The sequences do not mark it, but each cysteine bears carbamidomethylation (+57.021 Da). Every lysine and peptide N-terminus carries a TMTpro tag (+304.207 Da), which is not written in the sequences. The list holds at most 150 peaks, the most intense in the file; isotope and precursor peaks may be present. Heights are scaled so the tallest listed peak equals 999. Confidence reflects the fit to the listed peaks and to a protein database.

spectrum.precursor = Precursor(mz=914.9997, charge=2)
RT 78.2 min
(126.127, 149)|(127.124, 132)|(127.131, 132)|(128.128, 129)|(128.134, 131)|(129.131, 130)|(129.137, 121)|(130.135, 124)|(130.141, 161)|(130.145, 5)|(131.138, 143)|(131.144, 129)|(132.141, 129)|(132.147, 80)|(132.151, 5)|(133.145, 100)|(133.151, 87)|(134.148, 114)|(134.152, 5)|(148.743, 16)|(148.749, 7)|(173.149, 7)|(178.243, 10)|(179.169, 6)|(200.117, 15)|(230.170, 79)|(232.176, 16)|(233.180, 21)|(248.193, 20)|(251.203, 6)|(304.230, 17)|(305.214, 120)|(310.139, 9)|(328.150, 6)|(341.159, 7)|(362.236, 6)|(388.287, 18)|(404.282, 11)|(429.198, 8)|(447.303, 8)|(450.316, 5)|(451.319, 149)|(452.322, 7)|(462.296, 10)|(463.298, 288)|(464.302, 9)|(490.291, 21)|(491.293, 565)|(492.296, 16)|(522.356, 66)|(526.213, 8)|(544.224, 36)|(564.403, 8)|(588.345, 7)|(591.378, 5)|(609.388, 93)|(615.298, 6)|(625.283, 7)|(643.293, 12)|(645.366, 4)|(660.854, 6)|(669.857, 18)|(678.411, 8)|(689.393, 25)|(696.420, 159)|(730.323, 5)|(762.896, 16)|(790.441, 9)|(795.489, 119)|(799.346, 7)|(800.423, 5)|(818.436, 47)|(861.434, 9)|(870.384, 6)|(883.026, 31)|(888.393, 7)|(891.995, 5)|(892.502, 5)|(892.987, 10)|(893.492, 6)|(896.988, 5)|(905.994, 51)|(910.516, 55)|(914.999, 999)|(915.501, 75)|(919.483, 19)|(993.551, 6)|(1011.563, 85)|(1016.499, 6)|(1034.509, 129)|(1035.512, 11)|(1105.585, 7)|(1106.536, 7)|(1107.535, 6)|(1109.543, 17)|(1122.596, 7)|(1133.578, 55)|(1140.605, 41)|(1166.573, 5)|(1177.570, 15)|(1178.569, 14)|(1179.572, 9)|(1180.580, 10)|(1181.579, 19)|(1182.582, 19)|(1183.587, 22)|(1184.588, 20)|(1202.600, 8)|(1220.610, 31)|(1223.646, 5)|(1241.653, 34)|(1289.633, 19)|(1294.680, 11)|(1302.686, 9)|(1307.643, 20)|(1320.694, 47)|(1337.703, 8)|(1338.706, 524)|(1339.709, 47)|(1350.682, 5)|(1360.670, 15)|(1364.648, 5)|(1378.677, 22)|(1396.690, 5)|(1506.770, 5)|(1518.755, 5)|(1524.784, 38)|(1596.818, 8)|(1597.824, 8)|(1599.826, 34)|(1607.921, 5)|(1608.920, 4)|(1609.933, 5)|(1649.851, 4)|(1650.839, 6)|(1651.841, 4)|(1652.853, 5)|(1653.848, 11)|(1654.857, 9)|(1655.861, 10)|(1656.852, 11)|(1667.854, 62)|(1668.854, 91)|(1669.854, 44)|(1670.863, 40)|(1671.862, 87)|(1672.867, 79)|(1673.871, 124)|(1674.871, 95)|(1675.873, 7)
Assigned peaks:
451.319,y1 +K
522.356,y2 +A
609.388,y3 +S
696.420,y4 +S
795.489,y5 +V
910.516,y6 +D
1011.563,y7 +T
1140.605,y8 +E
1241.653,y9 +T
1338.706,y10 +P
669.857,y10^2
491.293,b1 +W
588.345,b2 +P
689.393,b3 +T
818.436,b4 +E
919.483,b5 +T
1034.509,b6 +D
1133.578,b7 +V
1220.610,b8 +S
1307.643,b9 +S
1378.677,b10 +A
591.378,y3-H2O
678.411,y4-H2O
993.551,y7-H2O
1122.596,y8-H2O
1223.646,y9-H2O
1320.694,y10-H2O
660.854,y10-H2O^2
800.423,b4-H2O
1016.499,b6-H2O
1202.600,b8-H2O
1289.633,b9-H2O
1360.670,b10-H2O
463.298,a1
790.441,a4
1105.585,a7
1350.682,a10
905.994,p-H2O^2
914.999,p^2
310.139,int(PTE-H2O)
328.150,int(PTE)
429.198,int(PTET)
544.224,int(PTETD)
643.293,int(PTETDV)
305.214,intact tag
126.127,reporter ion
127.124,reporter ion
127.131,reporter ion
128.128,reporter ion
128.134,reporter ion
129.131,reporter ion
129.137,reporter ion
130.135,reporter ion
130.141,reporter ion
130.145,reporter ion
131.138,reporter ion
131.144,reporter ion
132.141,reporter ion
132.147,reporter ion
132.151,reporter ion
133.145,reporter ion
133.151,reporter ion
134.148,reporter ion
134.152,reporter ion
452.322,y1 M+1
464.302,a1 M+1
492.296,b1 M+1
915.501,p^2 M+1
1035.512,b6 M+1
1339.709,y10 M+1
Best candidate: WPTETDVSSAK
Match confidence: very strong
Formula: C69[13C]14H131N15[15N]4O26
Error: -0.8 ppm
Matched intensity: 81%
Bond coverage: 10 of 10
Taxon: Homo sapiens

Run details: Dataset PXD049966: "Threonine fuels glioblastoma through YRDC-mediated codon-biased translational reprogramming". This one is from Homo sapiens. Sample details: strain: GSC456; material: glioblastoma stem cells; health: glioblastoma; fraction: 04. The peptides come from proteins digested with trypsin. The measurements used Orbitrap Fusion Lumos as the mass spectrometer and HCD for fragmentation.